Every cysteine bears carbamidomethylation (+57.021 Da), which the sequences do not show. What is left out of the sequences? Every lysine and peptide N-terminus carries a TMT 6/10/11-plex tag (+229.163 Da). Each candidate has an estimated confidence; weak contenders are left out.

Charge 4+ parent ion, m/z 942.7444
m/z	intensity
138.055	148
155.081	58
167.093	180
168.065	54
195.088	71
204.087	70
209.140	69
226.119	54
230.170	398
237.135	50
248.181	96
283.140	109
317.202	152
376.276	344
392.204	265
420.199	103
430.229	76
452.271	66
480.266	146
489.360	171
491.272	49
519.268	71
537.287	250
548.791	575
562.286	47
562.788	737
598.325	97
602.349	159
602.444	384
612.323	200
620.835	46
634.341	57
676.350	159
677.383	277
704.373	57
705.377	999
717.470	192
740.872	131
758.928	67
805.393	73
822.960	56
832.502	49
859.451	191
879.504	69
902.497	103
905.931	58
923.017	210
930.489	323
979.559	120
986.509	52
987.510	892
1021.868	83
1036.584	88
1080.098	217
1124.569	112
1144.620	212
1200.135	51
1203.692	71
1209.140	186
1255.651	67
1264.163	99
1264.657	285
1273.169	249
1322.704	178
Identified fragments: [(155.081, "internal GP"), (167.093, "internal GH-CO"), (195.088, "internal GH"), (209.140, "internal HV-CO"), (226.119, "internal GPA"), (230.170, "cleaved tag"), (237.135, "internal HV"), (283.140, "internal PGAG"), (317.202, "b1"), (376.276, "y1"), (420.199, "internal PGAGH"), (452.271, "a2"), (480.266, "b2"), (489.360, "y2"), (519.268, "internal PGAGHV"), (537.287, "b3"), (562.788, "b10^2"), (602.349, "y8^2"), (602.444, "y3"), (612.323, "b11^2"), (634.341, "b4"), (676.350, "b12^2"), (677.383, "a5"), (705.377, "b5"), (717.470, "y4"), (740.872, "b13^2"), (758.928, "y11^2"), (805.393, "b14^2"), (822.960, "y12^2"), (832.502, "y5"), (859.451, "b7"), (879.504, "y13^2"), (902.497, "a8"), (905.931, "b16^2"), (923.017, "y14^2"), (930.489, "b8"), (979.559, "y15^2"), (987.510, "b9"), (1021.868, "y26^3"), (1036.584, "y16^2"), (1080.098, "y17^2"), (1124.569, "b10"), (1144.620, "y18^2"), (1200.135, "y19-H2O^2"), (1203.692, "y8"), (1209.140, "y19^2"), (1264.163, "y20-H2O^2"), (1264.657, "y20-NH3^2"), (1273.169, "y20^2"), (1322.704, "y21^2")]
Best match: SYGPAPGAGHVQEESNLSLQALESRQDDILK 0.99
Modifications: only the fixed ones | Molecular formula: C157[13C]8H265N43[15N]2O55 | Error: -1.2 ppm | Cleavages seen: 25 of 30 | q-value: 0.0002 | From protein: Aminoacyl tRNA synthase complex-interacting multifunctional protein 2 (AIMP2, Q13155) | Protein positions: 34-64 | Protein's organism: Homo sapiens | Observed mass: 3766.948 Da

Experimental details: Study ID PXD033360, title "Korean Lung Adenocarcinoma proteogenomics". Origin (species): Homo sapiens. The digest was prepared with trypsin. Tandem mass spectra were obtained on Q Exactive by means of HCD fragmentation.